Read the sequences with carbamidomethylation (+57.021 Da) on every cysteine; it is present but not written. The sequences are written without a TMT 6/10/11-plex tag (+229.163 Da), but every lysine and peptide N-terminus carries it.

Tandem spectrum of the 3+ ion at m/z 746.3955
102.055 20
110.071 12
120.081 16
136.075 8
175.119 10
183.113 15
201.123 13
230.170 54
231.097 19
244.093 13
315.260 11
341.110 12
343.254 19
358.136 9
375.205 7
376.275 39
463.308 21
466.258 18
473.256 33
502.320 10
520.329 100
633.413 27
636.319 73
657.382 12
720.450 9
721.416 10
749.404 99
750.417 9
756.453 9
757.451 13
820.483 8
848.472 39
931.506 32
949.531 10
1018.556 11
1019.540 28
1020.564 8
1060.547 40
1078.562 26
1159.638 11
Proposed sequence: GADYLVTEVEN(-17.03)GGSLGSK
Certainty: 70%
Close rivals: other, probability 30%
Precursor neutral mass: 2236.165 Da
Peak assignments: 102.055 -> imm. E, 136.075 -> imm. Y, 183.113 -> int(VT-H2O), 201.123 -> int(VT), 230.170 -> tag ion, 231.097 -> int(TE), 341.110 -> int(EN(-17.03)GG), 376.275 -> y1+, 463.308 -> y2+, 466.258 -> y8++, 473.256 -> b3+, 502.320 -> y3-H2O+, 520.329 -> y3+, 633.413 -> y4+, 636.319 -> b4+, 720.450 -> y5+, 749.404 -> b5+, 820.483 -> a6+, 848.472 -> b6+, 931.506 -> y8+, 1060.547 -> y9+, 1078.562 -> b8+

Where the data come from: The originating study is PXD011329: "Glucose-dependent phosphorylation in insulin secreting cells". The specimen is from Rattus norvegicus. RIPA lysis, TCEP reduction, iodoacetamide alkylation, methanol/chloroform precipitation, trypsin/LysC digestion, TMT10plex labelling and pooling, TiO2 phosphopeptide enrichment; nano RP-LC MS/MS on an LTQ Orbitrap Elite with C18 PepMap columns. The sample: strain: INS-1E; material: cell lysate; medium: Krebs-Ringer bicarbonate HEPES buffer; multiplexed conditions: high glucose 16.7 mM and low glucose 2.5 mM at 5, 30 and 60 min. Enzymatic digestion was performed using trypsin. The spectra were recorded on LTQ Orbitrap Elite.